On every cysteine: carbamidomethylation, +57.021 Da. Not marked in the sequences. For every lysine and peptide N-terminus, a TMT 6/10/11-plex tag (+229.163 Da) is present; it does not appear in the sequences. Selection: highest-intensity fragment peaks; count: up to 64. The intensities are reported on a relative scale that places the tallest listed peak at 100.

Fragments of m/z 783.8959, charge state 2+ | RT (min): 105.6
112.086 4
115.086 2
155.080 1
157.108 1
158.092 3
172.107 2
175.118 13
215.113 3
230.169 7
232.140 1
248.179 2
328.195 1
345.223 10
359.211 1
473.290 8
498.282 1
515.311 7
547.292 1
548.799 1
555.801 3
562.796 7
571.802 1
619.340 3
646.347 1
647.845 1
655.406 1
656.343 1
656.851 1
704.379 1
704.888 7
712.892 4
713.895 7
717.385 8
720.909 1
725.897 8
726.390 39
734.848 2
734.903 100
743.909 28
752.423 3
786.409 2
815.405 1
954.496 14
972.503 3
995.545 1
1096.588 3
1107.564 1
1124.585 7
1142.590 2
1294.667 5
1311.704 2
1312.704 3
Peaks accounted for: 175.118 y1 +R; 232.140 y2 +G; 345.223 y3 +L; 646.347 y6 +TAE; 717.385 y7 +A; 359.211 b1 +E; 515.311 b2 +R; 157.108 y1-H2O; 158.092 y1-NH3; 215.113 y2-NH3; 328.195 y3-NH3; 786.409 y8-H3PO4; 954.496 y10-H3PO4; 555.801 y11-H3PO4++; 498.282 b2-NH3; 752.423 b5-H3PO4; 995.545 b8-H3PO4; 1124.585 b9-H3PO4; 562.796 b9-H3PO4++; 619.340 b10-H3PO4++; 647.845 b11-H3PO4++; 734.903 precursor-H3PO4++; 112.086 imm R-NH3; 230.169 whole tag
Shortlist:
1) ERPAS(ph)ATAELGR (prob. 0.99)
Mods: phosphorylation on S5; Chemical formula: C59[13C]4H109N19[15N]O24P; Theoretical neutral mass: 1565.7766 Da; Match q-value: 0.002; Protein: Uncharacterized protein (CHLRE_01g029800v5, A0A2K3E6P4); Position in protein: 718-729; Precursor neutral mass: 1565.777 Da; Order taken from the database: P3-S5, T7-E9

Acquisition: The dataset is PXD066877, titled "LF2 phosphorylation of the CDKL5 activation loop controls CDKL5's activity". The material is from Chlamydomonas reinhardtii. Proteolytic enzyme: trypsin. The fragments were produced by HCD.